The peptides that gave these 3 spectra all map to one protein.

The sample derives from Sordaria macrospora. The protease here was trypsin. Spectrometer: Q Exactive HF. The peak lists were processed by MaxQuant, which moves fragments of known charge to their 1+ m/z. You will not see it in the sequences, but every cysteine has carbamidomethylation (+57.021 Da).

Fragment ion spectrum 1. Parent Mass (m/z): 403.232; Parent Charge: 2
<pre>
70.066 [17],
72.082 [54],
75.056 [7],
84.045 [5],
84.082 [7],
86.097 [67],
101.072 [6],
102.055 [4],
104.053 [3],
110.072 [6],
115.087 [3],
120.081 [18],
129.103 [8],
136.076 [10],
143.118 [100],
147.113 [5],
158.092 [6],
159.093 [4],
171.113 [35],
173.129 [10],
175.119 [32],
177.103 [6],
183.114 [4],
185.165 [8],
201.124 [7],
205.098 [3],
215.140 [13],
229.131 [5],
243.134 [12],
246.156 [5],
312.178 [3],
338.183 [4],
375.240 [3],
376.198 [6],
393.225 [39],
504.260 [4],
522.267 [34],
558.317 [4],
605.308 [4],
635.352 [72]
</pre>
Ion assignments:
| m/z | ion |
|---|---|
| 72.082 | Imm-V |
| 84.045 | Imm-E-H2O |
| 86.097 | Imm-L/I |
| 102.055 | Imm-E |
| 120.081 | Imm-F |
| 143.118 | a2 |
| 158.092 | y1-NH3 |
| 171.113 | b2 |
| 175.119 | y1 |
| 215.140 | int. LE-CO |
| 229.131 | y2-NH3 |
| 243.134 | int. LE |
| 246.156 | y2 |
| 376.198 | y3-NH3 |
| 393.225 | y3 |
| 504.260 | y4-H2O |
| 522.267 | y4 |
| 635.352 | y5 |
Likeliest peptide: AVLEFAR (near certain)

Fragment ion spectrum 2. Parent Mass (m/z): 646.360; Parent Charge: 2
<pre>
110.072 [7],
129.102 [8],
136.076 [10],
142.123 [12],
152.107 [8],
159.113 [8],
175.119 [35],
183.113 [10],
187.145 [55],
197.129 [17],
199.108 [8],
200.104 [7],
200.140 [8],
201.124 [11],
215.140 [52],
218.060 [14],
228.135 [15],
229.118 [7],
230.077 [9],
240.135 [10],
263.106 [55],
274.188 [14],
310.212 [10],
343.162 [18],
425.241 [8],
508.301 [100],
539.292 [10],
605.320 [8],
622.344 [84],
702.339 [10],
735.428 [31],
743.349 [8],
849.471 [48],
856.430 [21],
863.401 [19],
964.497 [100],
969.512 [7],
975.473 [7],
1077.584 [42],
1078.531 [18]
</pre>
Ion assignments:
| m/z | ion |
|---|---|
| 110.072 | Imm-H |
| 175.119 | y1 |
| 187.145 | a2 |
| 197.129 | b2-H2O |
| 200.140 | int. NI-CO |
| 201.124 | int. ID-CO |
| 215.140 | b2 |
| 228.135 | int. NI |
| 229.118 | int. ID |
| 230.077 | int. DN |
| 274.188 | y2 |
| 310.212 | b3-H2O |
| 343.162 | int. IDN |
| 425.241 | y7++ |
| 508.301 | y4 |
| 539.292 | y9++ |
| 605.320 | y5-NH3 |
| 622.344 | y5 |
| 735.428 | y6 |
| 849.471 | y7 |
| 964.497 | y8 |
| 1077.584 | y9 |
Likeliest peptide: LTIDNINPHVR (near certain)

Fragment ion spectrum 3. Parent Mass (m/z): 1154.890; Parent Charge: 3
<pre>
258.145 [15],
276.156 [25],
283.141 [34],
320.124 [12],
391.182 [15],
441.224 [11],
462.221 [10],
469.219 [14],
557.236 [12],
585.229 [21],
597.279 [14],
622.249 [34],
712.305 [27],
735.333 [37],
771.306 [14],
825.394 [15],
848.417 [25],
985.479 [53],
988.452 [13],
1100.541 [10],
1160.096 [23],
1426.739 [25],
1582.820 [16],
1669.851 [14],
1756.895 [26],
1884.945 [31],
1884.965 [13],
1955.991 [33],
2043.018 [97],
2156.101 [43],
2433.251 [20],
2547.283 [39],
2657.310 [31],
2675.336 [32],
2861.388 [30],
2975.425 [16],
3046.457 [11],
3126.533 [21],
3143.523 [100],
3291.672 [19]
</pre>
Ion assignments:
| m/z | ion |
|---|---|
| 258.145 | y2-H2O |
| 276.156 | y2 |
| 283.141 | int. PAN |
| 320.124 | b3 |
| 391.182 | y3 |
| 462.221 | y4 |
| 469.219 | int. PANW |
| 585.229 | b6-NH3 |
| 597.279 | int. PANWQ |
| 622.249 | y5 |
| 712.305 | int. PANWQD |
| 735.333 | y6 |
| 771.306 | b7-NH3 |
| 848.417 | y7 |
| 985.479 | y8 |
| 1160.096 | y22++ |
| 1426.739 | y12 |
| 1582.820 | y14 |
| 1669.851 | y15 |
| 1756.895 | y16 |
| 1884.945 | y18 |
| 1955.991 | y19 |
| 2043.018 | y20 |
| 2156.101 | y21 |
| 2547.283 | y24 |
| 2657.310 | y25-H2O |
| 2675.336 | y25 |
| 2861.388 | y26 |
| 2975.425 | y27 |
| 3046.457 | y28 |
| 3126.533 | y29-NH3 |
| 3143.523 | y29 |
Likeliest peptide: DGFPANWQDIYLSAGASSGVNTLLHIICADEK (near certain)

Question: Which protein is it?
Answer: Glutamate pyruvate transaminase (SMACR_06144, A0A8S8ZJI5).

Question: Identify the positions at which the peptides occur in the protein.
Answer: LTIDNINPHVR (9-19), DGFPANWQDIYLSAGASSGVNTLLHIICADEK (138-169), AVLEFAR (248-254).

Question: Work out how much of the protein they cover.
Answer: That is 50 of 486 residues, so 10%.